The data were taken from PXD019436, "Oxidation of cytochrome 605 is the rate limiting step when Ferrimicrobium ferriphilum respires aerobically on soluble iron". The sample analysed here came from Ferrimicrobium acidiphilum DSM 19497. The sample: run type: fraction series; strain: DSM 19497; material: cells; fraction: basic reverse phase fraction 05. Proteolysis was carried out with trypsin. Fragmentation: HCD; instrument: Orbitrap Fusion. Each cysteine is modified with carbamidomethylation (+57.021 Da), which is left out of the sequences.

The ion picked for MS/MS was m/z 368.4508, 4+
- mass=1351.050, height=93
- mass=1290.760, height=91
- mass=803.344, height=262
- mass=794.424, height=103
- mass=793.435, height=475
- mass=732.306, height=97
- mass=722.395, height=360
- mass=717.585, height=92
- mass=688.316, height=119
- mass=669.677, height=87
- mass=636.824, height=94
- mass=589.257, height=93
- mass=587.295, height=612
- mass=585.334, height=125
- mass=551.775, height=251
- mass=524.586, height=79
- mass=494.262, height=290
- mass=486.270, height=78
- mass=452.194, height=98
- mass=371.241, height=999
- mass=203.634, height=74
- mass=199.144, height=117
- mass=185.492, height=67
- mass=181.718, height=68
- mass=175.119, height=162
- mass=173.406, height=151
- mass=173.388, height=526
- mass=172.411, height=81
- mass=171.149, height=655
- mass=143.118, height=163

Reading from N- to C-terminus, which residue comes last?
Arginine [R].

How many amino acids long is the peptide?
14 amino acid residues.

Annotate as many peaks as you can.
{"y1": 175.12, "y3": 371.24, "y4": 486.27, "y5": 585.33, "y6": 722.40, "y7": 793.44, "y9^2": 494.26, "y10^2": 551.78, "y11^2": 587.30, "y12^2": 636.82, "b2": 199.14, "a2": 171.15}

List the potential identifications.
1. VVVADGHAHVDPVR | 0.99